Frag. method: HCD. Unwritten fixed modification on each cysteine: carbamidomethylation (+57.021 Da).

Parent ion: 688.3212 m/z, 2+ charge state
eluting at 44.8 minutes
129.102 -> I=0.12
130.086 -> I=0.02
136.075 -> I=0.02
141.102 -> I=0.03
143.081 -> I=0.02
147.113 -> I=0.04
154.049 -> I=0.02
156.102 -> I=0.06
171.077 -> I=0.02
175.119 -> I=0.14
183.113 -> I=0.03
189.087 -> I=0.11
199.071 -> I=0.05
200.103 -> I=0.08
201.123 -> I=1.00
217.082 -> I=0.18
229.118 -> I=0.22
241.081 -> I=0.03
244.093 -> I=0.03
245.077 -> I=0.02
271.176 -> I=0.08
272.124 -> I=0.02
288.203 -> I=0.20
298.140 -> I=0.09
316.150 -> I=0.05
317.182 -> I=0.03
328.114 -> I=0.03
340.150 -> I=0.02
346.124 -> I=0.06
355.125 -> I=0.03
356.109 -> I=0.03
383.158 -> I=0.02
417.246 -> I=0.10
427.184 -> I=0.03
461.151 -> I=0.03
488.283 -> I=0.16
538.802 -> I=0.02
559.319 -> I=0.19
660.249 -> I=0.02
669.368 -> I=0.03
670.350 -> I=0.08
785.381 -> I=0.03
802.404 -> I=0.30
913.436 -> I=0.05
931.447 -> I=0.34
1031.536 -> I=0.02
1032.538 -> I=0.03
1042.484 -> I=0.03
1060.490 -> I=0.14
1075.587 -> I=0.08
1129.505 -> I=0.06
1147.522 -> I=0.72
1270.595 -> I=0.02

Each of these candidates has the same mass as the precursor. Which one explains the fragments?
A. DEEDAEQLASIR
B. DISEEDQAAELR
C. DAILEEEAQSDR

Selected: B, DISEEDQAAELR. Matched b and y ions: 3 for A, 11 for B and 1 for C.

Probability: 0.99
Labelled peaks:
a2	201.123
y10	1147.522
y8	931.447
y7	802.404
b2	229.118
y2	288.203
y5	559.319
SE internal	217.082
y4	488.283
y9	1060.490
y1	175.119
SE-CO internal	189.087
y3	417.246
b3-H2O	298.140
y6-NH3	670.350
y2-NH3	271.176
QA internal	200.103
y10-H2O	1129.505
SEE internal	346.124
b3	316.150
y8-H2O	913.436
SE-H2O internal	199.071
y7-NH3	785.381
SEE-H2O internal	328.114
SEED internal	461.151
DQ internal	244.093
y6-H2O	669.368
y9-H2O	1042.484
b4-H2O	427.184
AA internal	143.081
ED internal	245.077
AAE internal	272.124